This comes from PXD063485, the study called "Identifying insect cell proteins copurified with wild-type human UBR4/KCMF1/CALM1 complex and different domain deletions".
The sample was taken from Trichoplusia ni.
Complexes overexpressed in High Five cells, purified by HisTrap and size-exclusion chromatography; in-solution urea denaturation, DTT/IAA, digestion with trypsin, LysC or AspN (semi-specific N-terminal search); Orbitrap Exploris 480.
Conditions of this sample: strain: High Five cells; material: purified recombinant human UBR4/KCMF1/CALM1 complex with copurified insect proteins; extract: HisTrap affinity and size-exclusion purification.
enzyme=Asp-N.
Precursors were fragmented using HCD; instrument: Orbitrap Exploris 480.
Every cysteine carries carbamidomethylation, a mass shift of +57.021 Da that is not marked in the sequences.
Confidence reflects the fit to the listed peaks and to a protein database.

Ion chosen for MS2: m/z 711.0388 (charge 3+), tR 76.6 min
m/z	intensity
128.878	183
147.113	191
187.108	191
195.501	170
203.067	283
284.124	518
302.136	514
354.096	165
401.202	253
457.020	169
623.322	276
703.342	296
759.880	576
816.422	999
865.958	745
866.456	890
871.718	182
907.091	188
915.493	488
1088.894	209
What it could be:
* DSVVVLLCRQPCAAQSSLK - good, 90%
PTMs: only the fixed ones
Molecular formula: C89H155N27O29S2
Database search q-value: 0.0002
Protein match: DNA helicase (LOC113503603, A0A7E5WL95)
Position in protein: 181-199
Protein's organism: Trichoplusia ni
Order not fixed by the main ion series: D1-S2, R9-L18
Matched peaks:
147.113,y1
187.108,internal-SV
203.067,b2
284.124,b3-18
302.136,b3
401.202,b4
623.322,y11^2
703.342,y12^2
759.880,y13^2
816.422,y14^2
865.958,y15^2
866.456,y15^2 iso1
915.493,y16^2